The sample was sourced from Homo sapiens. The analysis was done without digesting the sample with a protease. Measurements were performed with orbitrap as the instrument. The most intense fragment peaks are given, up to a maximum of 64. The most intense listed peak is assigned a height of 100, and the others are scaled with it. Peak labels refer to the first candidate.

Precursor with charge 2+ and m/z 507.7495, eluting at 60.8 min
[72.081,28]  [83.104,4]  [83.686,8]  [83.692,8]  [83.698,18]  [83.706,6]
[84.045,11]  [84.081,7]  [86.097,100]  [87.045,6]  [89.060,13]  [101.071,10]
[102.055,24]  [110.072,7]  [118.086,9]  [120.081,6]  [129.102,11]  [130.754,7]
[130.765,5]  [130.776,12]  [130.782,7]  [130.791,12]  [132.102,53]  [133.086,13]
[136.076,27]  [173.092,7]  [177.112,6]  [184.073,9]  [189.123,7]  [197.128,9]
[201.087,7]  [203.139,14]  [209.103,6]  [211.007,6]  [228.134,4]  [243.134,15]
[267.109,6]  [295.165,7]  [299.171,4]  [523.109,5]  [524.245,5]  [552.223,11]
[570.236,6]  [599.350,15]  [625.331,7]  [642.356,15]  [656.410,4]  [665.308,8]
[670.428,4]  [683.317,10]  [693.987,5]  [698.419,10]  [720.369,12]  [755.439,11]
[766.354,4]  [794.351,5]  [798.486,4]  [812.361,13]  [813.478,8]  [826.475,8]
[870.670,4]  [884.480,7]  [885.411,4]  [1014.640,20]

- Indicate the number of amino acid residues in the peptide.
  9 residues in total.

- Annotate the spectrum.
  86.097: imm L/I, 132.102: y1, 102.055: a1, 203.139: y2, 812.361: b7, 552.223: b5-H2O, 84.045: imm E-H2O, 683.317: b6, 665.308: b6-H2O, 110.072: imm H, 570.236: b5, 267.109: b2, 794.351: b7-H2O

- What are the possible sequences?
  EHMATIEAL (prob. 99%)

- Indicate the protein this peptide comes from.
  Cytosolic Fe-S cluster assembly factor NUBP2 (NUBP2, Q9Y5Y2), residues 140 to 148.